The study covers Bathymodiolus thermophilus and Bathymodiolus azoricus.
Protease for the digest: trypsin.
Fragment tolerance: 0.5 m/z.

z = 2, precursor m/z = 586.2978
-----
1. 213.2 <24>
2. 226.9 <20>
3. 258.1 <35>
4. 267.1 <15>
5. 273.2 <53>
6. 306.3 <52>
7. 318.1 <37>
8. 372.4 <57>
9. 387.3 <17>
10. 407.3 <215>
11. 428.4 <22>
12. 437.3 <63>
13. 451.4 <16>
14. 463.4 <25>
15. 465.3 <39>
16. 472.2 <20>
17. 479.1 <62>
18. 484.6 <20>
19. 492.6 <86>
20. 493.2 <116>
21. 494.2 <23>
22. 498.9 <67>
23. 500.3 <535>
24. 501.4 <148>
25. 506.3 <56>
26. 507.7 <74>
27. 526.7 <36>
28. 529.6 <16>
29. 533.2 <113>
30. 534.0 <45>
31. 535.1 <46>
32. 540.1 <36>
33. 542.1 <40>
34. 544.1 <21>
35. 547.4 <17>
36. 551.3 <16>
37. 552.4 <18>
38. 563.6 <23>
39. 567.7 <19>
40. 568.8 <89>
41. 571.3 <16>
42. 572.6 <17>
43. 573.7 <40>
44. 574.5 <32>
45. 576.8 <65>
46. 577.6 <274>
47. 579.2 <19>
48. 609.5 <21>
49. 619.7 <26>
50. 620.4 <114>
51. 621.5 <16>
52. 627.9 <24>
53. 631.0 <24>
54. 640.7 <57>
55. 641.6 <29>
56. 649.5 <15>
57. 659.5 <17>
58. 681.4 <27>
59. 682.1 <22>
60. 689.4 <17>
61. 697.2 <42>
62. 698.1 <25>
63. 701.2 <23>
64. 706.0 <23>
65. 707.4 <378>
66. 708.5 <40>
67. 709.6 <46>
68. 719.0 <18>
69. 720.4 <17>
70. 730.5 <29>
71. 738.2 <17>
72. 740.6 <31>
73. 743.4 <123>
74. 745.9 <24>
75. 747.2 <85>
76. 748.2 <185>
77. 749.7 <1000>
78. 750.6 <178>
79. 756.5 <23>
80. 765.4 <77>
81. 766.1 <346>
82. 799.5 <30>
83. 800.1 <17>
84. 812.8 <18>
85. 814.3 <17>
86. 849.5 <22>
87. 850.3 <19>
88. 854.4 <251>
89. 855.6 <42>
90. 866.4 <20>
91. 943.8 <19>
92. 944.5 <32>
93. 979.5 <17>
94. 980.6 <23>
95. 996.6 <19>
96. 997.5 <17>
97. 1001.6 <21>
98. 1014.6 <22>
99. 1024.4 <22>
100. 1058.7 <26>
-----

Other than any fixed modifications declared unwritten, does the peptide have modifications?
No.

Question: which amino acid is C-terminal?
Residue: arginine (R).

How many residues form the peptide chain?
The peptide is 10 residues long.

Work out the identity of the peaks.
407.3  y3+ +TMR
506.3  y4+ +V
620.4  y5+ +N
707.4  y6+ +S
854.4  y7+ +F
1001.6  y8+ +F
318.1  b3+ +LGF
465.3  b4+ +F
765.4  b7+ +SNV
492.6  y8-H2O++
849.5  b8-NH3+
437.3  a4+
577.6  p-H2O++
621.5  y5+ M+1
708.5  y6+ M+1
855.6  y7+ M+1

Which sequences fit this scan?
LGFFSNVTMR
Confidence: firm, 99%

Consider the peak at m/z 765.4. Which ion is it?
That's b7+ at m/z 765.4, in other words the first 7 residues (LGFFSNV), charge 1+.